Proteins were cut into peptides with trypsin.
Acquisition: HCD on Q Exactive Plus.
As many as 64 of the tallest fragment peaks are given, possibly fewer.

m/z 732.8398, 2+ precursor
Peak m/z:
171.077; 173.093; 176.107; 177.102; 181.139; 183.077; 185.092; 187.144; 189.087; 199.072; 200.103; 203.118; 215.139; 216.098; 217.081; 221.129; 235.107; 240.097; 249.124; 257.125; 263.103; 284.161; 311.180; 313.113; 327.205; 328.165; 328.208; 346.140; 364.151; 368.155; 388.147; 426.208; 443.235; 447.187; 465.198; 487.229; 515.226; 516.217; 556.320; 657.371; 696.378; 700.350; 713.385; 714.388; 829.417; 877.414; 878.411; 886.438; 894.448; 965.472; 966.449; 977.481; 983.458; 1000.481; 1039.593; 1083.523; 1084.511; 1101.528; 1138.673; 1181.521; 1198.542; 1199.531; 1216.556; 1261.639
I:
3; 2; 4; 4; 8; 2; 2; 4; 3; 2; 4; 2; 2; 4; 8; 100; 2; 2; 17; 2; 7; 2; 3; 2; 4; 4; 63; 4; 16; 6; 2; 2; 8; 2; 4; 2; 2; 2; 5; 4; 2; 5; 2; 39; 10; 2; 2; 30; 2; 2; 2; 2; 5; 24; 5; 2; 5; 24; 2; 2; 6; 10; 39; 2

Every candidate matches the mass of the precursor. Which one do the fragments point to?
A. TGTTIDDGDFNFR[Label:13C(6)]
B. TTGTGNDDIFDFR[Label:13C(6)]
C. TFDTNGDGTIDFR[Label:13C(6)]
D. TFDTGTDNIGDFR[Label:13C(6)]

Option: C; peptide: TFDTNGDGTIDFR[Label:13C(6)]. Count of matched b and y ions: 2 for A, 3 for B, 14 for C and 9 for D.

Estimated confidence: firm, 99%
Ions assigned: [(181.14, "y1"), (187.14, "internal-TI-CO"), (189.09, "internal-DT-CO"), (199.07, "internal-DT-H2O"), (215.14, "internal-TI"), (216.10, "internal-TN"), (217.08, "internal-DT"), (221.13, "a2"), (235.11, "internal-FD-CO"), (249.12, "b2"), (263.10, "internal-FD"), (311.18, "y2-NH3"), (328.21, "y2"), (346.14, "b3-H2O"), (364.15, "b3"), (388.15, "internal-DTNG"), (426.21, "y3-NH3"), (443.24, "y3"), (447.19, "b4-H2O"), (465.20, "b4"), (556.32, "y4"), (657.37, "y5"), (696.38, "y6-H2O"), (714.39, "y6"), (829.42, "y7"), (886.44, "y8"), (983.46, "y9-NH3"), (1000.48, "y9"), (1083.52, "y10-H2O"), (1084.51, "y10-NH3"), (1101.53, "y10"), (1198.54, "y11-H2O"), (1199.53, "y11-NH3"), (1216.56, "y11")]